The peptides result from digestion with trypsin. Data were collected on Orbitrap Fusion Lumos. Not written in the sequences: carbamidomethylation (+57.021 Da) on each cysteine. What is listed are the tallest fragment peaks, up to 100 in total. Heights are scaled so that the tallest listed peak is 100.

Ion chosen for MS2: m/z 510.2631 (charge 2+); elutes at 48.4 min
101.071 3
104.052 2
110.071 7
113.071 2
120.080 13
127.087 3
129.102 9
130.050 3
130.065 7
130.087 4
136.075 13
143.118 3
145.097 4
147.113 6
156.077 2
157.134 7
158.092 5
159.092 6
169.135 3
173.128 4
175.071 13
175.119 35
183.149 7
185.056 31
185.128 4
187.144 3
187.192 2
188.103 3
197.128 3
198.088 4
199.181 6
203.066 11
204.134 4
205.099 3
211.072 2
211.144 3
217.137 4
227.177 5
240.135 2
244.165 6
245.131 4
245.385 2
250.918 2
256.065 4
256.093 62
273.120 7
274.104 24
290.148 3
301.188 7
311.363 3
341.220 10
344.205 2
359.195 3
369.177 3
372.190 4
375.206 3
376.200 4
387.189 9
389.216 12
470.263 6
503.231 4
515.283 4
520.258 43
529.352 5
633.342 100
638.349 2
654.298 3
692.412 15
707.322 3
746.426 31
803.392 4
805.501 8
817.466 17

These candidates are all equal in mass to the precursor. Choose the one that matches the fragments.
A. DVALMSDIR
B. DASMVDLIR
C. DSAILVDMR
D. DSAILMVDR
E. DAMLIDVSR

D (DSAILMVDR).

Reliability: near certain
Identified fragments: 104.052: Imm-M; 157.134: AI-CO internal; 158.092: y1-NH3; 175.071: a2; 175.119: y1; 185.056: b2-H2O; 185.128: AI internal; 199.181: IL-CO internal; 203.066: b2; 217.137: LM-CO internal; 227.177: IL internal; 245.131: LM internal; 256.093: b3-H2O; 273.120: y2-NH3; 274.104: b3; 290.148: y2; 359.195: a4; 369.177: b4-H2O; 372.190: y3-NH3; 387.189: b4; 389.216: y3; 503.231: y4-NH3; 520.258: y4; 633.342: y5; 746.426: y6; 817.466: y7